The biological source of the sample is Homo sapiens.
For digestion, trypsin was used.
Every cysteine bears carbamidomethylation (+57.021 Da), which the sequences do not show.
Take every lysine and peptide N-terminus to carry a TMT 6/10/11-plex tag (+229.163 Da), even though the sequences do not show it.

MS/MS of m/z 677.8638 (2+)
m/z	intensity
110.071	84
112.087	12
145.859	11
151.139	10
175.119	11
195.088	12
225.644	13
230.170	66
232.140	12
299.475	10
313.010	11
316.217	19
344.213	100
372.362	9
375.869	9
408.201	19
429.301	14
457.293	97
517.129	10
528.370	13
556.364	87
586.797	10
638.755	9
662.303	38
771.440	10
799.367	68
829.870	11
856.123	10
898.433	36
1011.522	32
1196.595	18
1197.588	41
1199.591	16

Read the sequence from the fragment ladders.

Precursor record: m/z 677.8638 | charge 2+ | neutral mass 1353.713 Da.

y ladder (C-terminus first), start = water + proton (19.018):
y1 175.119: +156.101 = R
y2 232.140: +57.021 = G
y? 662.303: +430.163 = a gap that this step does not resolve
y? 799.367: +137.064 = H
y? 898.433: +99.066 = V
y? 1011.522: +113.089 = L/I
MH+ - last y ion: 343.20 = N with the terminal +229.16

The b ladder begins at 1.007 (a proton) and is read from the N-terminus:
b1 344.213: +343.206 = N with the terminal +229.16
b2 457.293: +113.080 = L/I
b3 556.364: +99.071 = V

The steps fix NLVH{430.163}GR, where a mass stands for residues that they leave open. Any L could be I.

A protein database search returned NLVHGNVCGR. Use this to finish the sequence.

GNVC[+57.0215] weighs 430.163, for the gap of 430.163.
The whole peptide comes to 1353.714 Da, against 1353.713 measured.

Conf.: 0.99
Peak assignments: {"Imm-H": 110.071, "Imm-R-NH3": 112.087, "y1": 175.119, "int(HG)": 195.088, "cleaved tag": 230.170, "y2": 232.140, "a1": 316.217, "b1": 344.213, "int(VHGN)": 408.201, "a2": 429.301, "b2": 457.293, "a3": 528.370, "b3": 556.364, "y6": 662.303, "y7": 799.367, "y8": 898.433, "y9": 1011.522}